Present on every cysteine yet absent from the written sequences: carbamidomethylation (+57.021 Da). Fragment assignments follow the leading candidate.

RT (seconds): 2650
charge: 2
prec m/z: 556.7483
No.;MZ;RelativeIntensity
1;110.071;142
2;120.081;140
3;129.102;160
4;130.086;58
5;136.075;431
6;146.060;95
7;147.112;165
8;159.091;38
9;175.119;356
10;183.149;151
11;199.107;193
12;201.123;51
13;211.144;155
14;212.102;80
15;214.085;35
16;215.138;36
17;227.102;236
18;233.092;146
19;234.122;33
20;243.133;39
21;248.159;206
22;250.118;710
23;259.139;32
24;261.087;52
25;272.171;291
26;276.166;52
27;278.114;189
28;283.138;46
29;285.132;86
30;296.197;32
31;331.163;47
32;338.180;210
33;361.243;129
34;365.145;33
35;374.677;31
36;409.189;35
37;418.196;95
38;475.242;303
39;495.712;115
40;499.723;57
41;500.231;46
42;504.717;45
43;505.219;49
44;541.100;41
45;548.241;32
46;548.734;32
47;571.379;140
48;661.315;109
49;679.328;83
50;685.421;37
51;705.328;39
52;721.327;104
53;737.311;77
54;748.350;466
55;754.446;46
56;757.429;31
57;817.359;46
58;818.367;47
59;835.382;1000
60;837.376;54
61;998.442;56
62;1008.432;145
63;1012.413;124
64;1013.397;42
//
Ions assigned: y1+ (175.119); y2+ (338.180); y3+ (475.242); y4+ (661.315); y4++ (331.163); y5+ (748.350); y5++ (374.677); y6+ (835.382); y6++ (418.196); y7+ (998.442); y7++ (499.723); b2+ (278.114); b3+ (365.145); y6-H2O+ (817.359); y6-NH3+ (818.367); y6-H2O++ (409.189); b2-NH3+ (261.087); a2+ (250.118); precursor-NH3++ (548.241); immonium H (110.071); immonium Y (136.075); immonium W (159.091)
Sequence: NYSSWHYR - confident
Modified residues: none; Monoisotopic mass: 1111.4835 Da; Mass error: -1.3 ppm; Intensity explained: 54%; Bonds covered: 7 of 7; Order not shown by the fragments: none

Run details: Organism: Homo sapiens. Fragmentation method: HCD.